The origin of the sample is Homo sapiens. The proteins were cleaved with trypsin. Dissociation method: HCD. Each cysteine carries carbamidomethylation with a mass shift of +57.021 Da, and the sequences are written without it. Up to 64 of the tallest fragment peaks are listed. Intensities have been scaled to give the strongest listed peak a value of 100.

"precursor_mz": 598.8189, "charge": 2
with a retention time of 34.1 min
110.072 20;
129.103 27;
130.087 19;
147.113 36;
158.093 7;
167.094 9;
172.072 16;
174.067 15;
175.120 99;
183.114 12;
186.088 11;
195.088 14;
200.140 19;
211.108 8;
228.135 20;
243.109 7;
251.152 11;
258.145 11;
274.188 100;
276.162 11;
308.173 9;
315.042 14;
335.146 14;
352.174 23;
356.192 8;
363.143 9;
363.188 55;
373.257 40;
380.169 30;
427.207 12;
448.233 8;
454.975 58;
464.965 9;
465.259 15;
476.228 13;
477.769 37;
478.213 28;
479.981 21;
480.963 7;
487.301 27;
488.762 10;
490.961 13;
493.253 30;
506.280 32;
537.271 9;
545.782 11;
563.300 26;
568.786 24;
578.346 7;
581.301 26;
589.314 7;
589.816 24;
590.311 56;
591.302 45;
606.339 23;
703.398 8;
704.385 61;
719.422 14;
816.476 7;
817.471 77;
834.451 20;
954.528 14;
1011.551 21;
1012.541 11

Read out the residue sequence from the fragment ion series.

Precursor: m/z 598.8189; charge: 2+; neutral mass: 1195.623 Da.

y series | from C-terminus | start H2O + H+ (19.018):
y1 147.113: +128.095 = K
y3 363.188: +216.075 = maybe D + T, or E + S; order not shown
y4 478.213: +115.025 = perhaps D
y5 591.302: +113.089 = L/I
y6 704.385: +113.083 = L/I
y7 817.471: +113.086 = L/I
y8 954.528: +137.057 = H
y9 1011.551: +57.023 = G
Intact peptide (MH+) less the final y ion: 185.08 = maybe A + N, or G + Q; order not shown

b series | from N-terminus | start H+ (1.007):
b2 186.088: +185.081 = maybe A + N, or G + Q; order not shown
b3 243.109: +57.021 = G
b4 380.169: +137.060 = H
b5 493.253: +113.084 = L/I
b6 606.339: +113.086 = L/I
b7 719.422: +113.083 = L/I
b8 834.451: +115.029 = perhaps D
From the end of the b ladder to the whole peptide (MH+, less water): 344.17 = a gap, not read here

Putting the steps together: [185.081]GHLLL[115.029][216.075]K. This is not a full sequence. L = Leu or Ile.

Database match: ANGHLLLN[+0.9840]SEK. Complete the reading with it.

185.081 = AN (calculated 185.080)
115.029 = N[+0.9840] (calculated 115.027)
216.075 = SE (calculated 216.075)
Its calculated mass is 1195.620 Da, and the precursor gives 1195.623.

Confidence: near certain, 99%
Fragment annotation:
ion	m/z
imm(H)	110.072
y1-H2O	129.103
y1-NH3	130.087
y1	147.113
a2	158.093
GH-CO internal	167.094
NG internal	172.072
b2	186.088
GH internal	195.088
b3	243.109
HL internal	251.152
y2-H2O	258.145
GHL internal	308.173
a4	352.174
b4-NH3	363.143
y3	363.188
b4	380.169
a5	465.259
b5-NH3	476.228
y8^2	477.769
y4	478.213
b5	493.253
y9^2	506.280
y10^2	563.300
a6	578.346
b6-NH3	589.314
precursor-H2O^2	589.816
precursor-NH3^2	590.311
y5	591.302
b6	606.339
y6	704.385
b7	719.422
y7	817.471
b8	834.451
y8	954.528
y9	1011.551